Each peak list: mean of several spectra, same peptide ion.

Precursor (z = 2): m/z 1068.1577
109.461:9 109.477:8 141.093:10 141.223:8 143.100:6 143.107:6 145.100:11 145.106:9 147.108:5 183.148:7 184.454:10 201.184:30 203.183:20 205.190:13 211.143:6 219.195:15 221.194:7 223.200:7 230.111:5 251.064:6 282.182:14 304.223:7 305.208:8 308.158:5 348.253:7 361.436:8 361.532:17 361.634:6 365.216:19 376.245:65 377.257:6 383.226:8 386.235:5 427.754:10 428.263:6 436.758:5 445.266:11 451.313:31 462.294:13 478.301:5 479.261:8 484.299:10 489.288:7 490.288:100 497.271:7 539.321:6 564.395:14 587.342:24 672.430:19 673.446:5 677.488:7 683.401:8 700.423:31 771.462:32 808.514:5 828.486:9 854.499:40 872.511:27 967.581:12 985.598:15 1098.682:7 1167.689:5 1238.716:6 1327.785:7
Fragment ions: y(1)+ +K(itraq8) 451.313; y(2)+ +L 564.395; y(3)+ +L 677.488; y(4)+ +M 808.514; b(1)+ +(itraq8)-A 376.245; b(2)+ +N 490.288; b(3)+ +P 587.342; b(4)+ +L 700.423; b(5)+ +A 771.462; b(6)+ +T 872.511; b(7)+ +I 985.598; b(8)+ +L 1098.682; b(11)+ +SAA 1327.785; b(4)-NH3+ 683.401; b(6)-H2O+ 854.499; b(7)-H2O+ 967.581; b(9)-H2O+ 1167.689; b(10)-H2O+ 1238.716; a(1)+ 348.253; a(2)+ 462.294; a(4)+ 672.430; PL-CO internal 183.148; PL internal 211.143; SAA internal 230.111; PLA internal 282.182; PLAT internal 383.226; cleaved tag 305.208
Sequences that fit:
1. (itraq8)-ANPLATILSAAMLLK(itraq8) (99%)
Modified residues: an iTRAQ 8-plex tag on the N-terminus and an iTRAQ 8-plex tag on K15
Molecular formula: C83[13C]14H171N23[15N]2O25S
Cleavages seen: 12 of 14
Stretches of unproven order: S9-A11

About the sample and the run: Species of origin: Arabidopsis thaliana. These are HCD spectra.